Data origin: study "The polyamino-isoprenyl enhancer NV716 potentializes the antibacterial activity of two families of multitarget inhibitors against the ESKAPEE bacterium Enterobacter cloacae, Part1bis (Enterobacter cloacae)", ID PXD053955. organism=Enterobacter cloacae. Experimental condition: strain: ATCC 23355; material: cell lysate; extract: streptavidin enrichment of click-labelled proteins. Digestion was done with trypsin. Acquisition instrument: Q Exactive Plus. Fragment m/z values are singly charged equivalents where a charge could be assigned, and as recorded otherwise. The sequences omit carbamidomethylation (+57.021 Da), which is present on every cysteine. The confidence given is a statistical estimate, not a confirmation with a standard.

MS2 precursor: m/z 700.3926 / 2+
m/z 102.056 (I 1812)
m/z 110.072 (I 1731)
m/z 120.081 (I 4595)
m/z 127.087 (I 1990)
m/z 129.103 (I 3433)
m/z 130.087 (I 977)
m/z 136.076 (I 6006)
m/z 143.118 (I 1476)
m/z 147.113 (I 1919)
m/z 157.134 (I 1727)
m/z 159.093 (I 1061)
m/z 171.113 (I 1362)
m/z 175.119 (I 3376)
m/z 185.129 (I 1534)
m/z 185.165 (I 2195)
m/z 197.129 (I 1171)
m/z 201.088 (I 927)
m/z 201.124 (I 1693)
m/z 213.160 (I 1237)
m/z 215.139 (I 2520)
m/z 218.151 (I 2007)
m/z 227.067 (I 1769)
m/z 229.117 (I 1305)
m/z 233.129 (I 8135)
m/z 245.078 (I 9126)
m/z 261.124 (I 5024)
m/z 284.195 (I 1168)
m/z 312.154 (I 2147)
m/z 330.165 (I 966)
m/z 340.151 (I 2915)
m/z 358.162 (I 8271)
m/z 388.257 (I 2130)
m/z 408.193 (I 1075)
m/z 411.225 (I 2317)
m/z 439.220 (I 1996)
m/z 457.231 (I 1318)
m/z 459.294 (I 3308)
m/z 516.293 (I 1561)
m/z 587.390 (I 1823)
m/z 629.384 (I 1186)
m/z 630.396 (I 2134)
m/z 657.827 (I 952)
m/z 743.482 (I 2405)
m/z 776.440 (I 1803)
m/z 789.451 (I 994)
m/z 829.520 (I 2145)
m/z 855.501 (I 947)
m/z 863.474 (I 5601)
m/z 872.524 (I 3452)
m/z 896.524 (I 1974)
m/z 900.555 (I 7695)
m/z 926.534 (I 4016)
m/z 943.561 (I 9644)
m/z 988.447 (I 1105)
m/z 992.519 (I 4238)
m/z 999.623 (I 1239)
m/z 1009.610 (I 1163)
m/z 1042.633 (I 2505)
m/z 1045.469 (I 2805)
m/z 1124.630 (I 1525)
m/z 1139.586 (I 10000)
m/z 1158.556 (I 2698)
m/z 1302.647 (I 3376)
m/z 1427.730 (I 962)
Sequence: EDLVAEIK[Carbamyl]AGIAK
Assignment confidence: high
Modified residues: carbamylation on K8
Elemental formula: C61H106N16O21
Precursor mass error: -0.9 ppm
Cleavages seen: 10 of 12
Neutral mass: 1398.771 Da
Order not fixed by the main ion series: E1-D2, G10-I11
What each peak is: 147.113 -> y1, 218.151 -> y2, 388.257 -> y4, 459.294 -> y5, 630.396 -> y6, 743.482 -> y7, 872.524 -> y8, 943.561 -> y9, 1042.633 -> y10, 245.078 -> b2, 358.162 -> b3, 457.231 -> b4, 129.103 -> y1-H2O, 130.087 -> y1-NH3, 201.124 -> y2-NH3, 855.501 -> y8-NH3, 926.534 -> y9-NH3, 227.067 -> b2-H2O, 340.151 -> b3-H2O, 439.220 -> b4-H2O, 102.056 -> a1, 330.165 -> a3